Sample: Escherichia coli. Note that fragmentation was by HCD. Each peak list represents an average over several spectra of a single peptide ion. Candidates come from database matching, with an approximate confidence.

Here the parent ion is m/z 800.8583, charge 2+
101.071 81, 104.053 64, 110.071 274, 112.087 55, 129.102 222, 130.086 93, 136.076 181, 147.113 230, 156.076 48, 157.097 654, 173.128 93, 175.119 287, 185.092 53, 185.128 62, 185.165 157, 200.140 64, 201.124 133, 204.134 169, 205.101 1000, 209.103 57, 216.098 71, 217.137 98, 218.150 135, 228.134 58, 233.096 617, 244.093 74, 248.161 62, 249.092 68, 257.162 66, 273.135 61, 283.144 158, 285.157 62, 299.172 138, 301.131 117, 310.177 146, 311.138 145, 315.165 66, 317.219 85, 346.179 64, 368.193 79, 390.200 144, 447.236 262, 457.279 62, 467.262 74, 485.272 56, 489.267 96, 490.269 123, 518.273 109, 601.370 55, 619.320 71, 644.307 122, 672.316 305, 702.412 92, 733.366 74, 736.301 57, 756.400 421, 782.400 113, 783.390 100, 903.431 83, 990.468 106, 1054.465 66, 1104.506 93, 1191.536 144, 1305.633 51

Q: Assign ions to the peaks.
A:
y1 +K 147.113
y2 +Y 310.177
y3 +H 447.236
y4 +A 518.273
y5 +T 619.320
y6 +N 733.366
y9 +SSM[Oxidation] 1054.465
b2 +TM 233.096
b3 +L 346.179
y1-H2O 129.102
y1-NH3 130.086
y8-CH4SO 903.431
y9-CH4SO 990.468
y10-CH4SO 1104.506
y11-CH4SO 1191.536
a2 205.101
internal LSN 315.165
imm M 104.053
imm H 110.071
imm Y 136.076

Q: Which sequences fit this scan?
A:
* TMLSNSSM[Oxidation]NTAHYK	99%

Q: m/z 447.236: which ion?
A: m/z 447.236 = y3; the last 3 residues (HYK), charge 1+.

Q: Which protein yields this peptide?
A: Periplasmic oligopeptide-binding protein OppA (oppA, P23843), residues 455 to 468.

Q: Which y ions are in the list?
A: y1, y2, y3, y4, y5, y6 and y9.